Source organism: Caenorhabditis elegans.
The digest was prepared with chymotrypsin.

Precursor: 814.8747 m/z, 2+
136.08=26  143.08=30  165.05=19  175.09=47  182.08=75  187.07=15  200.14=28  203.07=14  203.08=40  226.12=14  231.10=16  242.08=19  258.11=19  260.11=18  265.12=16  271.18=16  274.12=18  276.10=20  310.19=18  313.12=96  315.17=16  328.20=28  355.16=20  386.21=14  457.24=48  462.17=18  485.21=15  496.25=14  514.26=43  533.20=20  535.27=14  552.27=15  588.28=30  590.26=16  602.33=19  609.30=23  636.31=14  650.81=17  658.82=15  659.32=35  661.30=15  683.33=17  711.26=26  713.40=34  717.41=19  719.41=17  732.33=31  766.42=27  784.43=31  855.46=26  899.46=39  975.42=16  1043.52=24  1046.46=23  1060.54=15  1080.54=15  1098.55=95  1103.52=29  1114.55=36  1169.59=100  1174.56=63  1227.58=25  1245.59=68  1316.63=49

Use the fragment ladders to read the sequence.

The precursor has m/z 814.8747 and charge 2+, which gives a neutral mass of 1627.735 Da.

Reading from the N-terminal end, the b series starts at a proton (1.007):
b2 143.08: +142.07 = tentatively A + A
b3 271.18: +128.10 = K
b4 328.20: +57.02 = G
b5 457.24: +129.04 = E
b7 713.40: +256.16 = a gap (could be K + Q, in either order)
b8 784.43: +71.03 = A
b9 899.46: +115.03 = D
b11 1043.52: +144.06 = a gap (could be G + S, in either order)
b12 1174.56: +131.04 = M
b13 1245.59: +71.03 = A
b14 1316.63: +71.04 = A
Interval from the last b ion to the full peptide (MH+ less H2O): 294.10 = a gap (could be F + M(+15.99), or M + Y, in either order)

What the steps support is [142.07 Da]KGE[256.16 Da]AD[144.06 Da]MAA[294.10 Da]; they leave the rest open.

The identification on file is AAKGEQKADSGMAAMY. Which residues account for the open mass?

Gap 142.07 -> AA (142.074)
Gap 256.16 -> QK (256.154)
Gap 144.06 -> SG (144.053)
Gap 294.10 -> MY (294.104)
Whole peptide: calculated 1627.733 Da, measured 1627.735.

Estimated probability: 99%
Annotation:
| m/z | ion |
|---|---|
| 182.08 | y1 |
| 313.12 | y2 |
| 143.08 | b2 |
| 271.18 | b3 |
| 328.20 | b4 |
| 457.24 | b5 |
| 713.40 | b7 |
| 784.43 | b8 |
| 899.46 | b9 |
| 1043.52 | b11 |
| 1174.56 | b12 |
| 1245.59 | b13 |
| 1316.63 | b14 |
| 658.82 | b14^2 |
| 310.19 | b4-H2O |
| 766.42 | b8-H2O |
| 1227.58 | b13-H2O |
| 260.11 | int GMA |
| 274.12 | int MAA |
| 276.10 | int SGM |
| 315.17 | int KGE |
| 386.21 | int EQK |
| 136.08 | Imm-Y |